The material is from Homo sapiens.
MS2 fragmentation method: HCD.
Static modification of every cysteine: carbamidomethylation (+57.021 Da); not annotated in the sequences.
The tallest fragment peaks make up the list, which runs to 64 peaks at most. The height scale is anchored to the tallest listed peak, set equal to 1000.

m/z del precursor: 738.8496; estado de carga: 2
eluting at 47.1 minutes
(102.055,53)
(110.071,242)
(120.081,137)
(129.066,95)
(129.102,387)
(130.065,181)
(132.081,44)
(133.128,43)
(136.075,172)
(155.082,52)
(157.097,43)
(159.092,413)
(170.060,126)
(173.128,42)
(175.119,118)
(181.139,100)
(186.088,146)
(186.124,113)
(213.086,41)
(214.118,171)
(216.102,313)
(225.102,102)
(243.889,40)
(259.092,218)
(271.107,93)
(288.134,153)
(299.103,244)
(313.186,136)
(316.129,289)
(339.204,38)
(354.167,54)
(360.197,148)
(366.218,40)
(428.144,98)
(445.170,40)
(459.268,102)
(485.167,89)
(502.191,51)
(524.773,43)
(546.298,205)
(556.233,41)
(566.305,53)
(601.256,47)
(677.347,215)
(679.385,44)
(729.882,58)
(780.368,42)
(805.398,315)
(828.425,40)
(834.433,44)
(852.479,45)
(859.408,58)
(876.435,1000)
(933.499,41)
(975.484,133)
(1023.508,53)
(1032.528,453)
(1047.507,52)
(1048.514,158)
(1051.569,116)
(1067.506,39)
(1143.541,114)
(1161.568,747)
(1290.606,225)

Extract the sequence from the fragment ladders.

The precursor at m/z 738.8496 with charge 2+ has a neutral mass of 1475.685 Da.

From a start of water plus a proton (19.018), the y ions read from the C-terminal end:
y1 175.119: +156.101 = R
y3 360.197: +185.078 = tentatively A + N, or G + Q, order unknown
y4 459.268: +99.071 = V
y5 546.298: +87.030 = S
y6 677.347: +131.049 = M
y7 805.398: +128.051 = Q
y8 876.435: +71.037 = A
y(n) 1032.528: +156.093 = tentatively R, or G + V, order unknown
y(n) 1161.568: +129.040 = E
y(n) 1290.606: +129.038 = E
From the last y ion to the intact peptide (MH+): 186.09 = W

b series, read from the N-terminus, beginning at a proton (1.007):
b2 316.129: +315.122 = tentatively E + W, order unknown
b3 445.170: +129.041 = E
b4 502.191: +57.021 = G
b5 601.256: +99.065 = V

These singly charged ions give only part of the sequence: WEEGVAQMSV[185.078]R.

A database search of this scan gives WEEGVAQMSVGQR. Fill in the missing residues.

GQ weighs 185.080, for the gap of 185.078.
The peptide's calculated mass is 1475.683 Da.

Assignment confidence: firm
Ions assigned:
102.06,imm(E)
129.10,internal-GV-CO
157.10,internal-GV
159.09,imm(W)
175.12,y1
186.09,internal-GQ
259.09,internal-EE
288.13,a2
316.13,b2
360.20,y3
445.17,b3
459.27,y4
502.19,b4
546.30,y5
601.26,b5
677.35,y6
805.40,y7
859.41,y8-NH3
876.44,y8
1032.53,y10
1143.54,y11-H2O
1161.57,y11
1290.61,y12